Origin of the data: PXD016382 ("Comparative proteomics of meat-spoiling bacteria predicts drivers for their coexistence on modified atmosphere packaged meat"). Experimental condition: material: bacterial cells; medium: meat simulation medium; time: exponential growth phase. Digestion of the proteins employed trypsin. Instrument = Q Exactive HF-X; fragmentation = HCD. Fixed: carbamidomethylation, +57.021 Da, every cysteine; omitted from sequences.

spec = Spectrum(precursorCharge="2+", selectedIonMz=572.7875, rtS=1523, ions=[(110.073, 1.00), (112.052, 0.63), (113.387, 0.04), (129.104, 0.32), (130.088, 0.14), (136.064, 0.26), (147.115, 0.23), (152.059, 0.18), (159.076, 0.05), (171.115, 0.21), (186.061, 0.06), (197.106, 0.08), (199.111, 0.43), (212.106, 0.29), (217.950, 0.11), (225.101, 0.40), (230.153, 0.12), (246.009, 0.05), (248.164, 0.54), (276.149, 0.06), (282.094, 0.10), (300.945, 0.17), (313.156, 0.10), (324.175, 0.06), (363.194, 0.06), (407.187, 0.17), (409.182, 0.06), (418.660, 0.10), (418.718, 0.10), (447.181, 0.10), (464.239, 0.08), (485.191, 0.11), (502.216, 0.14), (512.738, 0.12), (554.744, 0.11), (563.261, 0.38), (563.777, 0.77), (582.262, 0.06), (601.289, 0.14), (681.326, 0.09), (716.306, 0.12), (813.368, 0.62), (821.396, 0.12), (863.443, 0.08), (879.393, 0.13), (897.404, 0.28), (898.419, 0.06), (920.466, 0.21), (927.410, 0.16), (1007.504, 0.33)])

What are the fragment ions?
147.115 [y1] | 248.164 [y2] | 363.194 [y3] | 464.239 [y4] | 821.396 [y7] | 920.466 [y8] | 1007.504 [y9] | 225.101 [b2] | 324.175 [b3] | 582.262 [b5] | 681.326 [b6] | 897.404 [b8] | 129.104 [y1-H2O] | 130.088 [y1-NH3] | 230.153 [y2-H2O] | 879.393 [b8-H2O] | 197.106 [a2] | 563.777 [precursor-H2O++] | 110.073 [immonium H]

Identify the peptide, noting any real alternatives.
1) HSVEEVTDTK - high, 99%